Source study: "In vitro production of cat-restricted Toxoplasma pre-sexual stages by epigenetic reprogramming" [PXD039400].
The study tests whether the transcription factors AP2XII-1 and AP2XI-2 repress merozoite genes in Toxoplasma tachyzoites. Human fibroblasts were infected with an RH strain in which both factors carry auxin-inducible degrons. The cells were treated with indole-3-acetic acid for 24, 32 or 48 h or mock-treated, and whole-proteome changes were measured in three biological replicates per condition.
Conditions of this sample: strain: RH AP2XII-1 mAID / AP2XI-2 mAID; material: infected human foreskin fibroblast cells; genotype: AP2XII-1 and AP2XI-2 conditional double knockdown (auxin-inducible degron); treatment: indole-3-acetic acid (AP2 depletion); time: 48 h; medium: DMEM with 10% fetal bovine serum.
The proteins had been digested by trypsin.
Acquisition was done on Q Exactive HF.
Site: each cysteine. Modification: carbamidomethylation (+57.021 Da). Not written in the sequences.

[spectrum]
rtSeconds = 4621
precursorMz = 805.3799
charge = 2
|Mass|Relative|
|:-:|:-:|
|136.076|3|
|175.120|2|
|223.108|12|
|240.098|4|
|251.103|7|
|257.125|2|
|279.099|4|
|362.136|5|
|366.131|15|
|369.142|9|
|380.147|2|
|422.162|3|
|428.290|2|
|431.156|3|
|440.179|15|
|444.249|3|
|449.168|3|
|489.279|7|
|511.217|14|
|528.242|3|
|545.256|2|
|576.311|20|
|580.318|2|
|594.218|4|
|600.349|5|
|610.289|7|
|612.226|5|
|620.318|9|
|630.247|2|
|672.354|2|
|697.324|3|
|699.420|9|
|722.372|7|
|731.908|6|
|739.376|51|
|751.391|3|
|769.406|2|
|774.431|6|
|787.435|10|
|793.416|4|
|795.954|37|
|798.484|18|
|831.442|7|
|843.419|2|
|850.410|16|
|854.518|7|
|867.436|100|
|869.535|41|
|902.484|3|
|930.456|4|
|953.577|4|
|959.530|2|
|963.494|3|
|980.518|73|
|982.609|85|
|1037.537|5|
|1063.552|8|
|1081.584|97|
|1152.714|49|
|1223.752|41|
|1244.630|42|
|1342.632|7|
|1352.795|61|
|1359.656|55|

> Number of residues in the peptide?
13 residues long.

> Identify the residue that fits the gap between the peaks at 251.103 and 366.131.
Observed 115.028, residue mass 115.027, matched to aspartate (D).

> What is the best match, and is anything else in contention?
SYDYTIQYSSINR 0.99

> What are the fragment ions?
175.12 y1; 489.28 y4; 576.31 y5; 739.38 y6; 867.44 y7; 980.52 y8; 1244.63 y10; 1359.66 y11; 251.10 b2; 366.13 b3; 630.25 b5; 850.41 y7-NH3; 963.49 y8-NH3; 1063.55 y9-H2O; 1342.63 y11-NH3; 612.23 b5-H2O; 223.11 a2; 279.10 internal YD; 362.14 internal DYT-H2O; 380.15 internal DYT; 136.08 imm(Y)
Likely also present: FHQAVSVPAPVDCTAGPPPGPPGR, charge 3, m/z 804.40; its peaks: 580.32 y6; 769.41 b7; 774.43 y8; 902.48 y10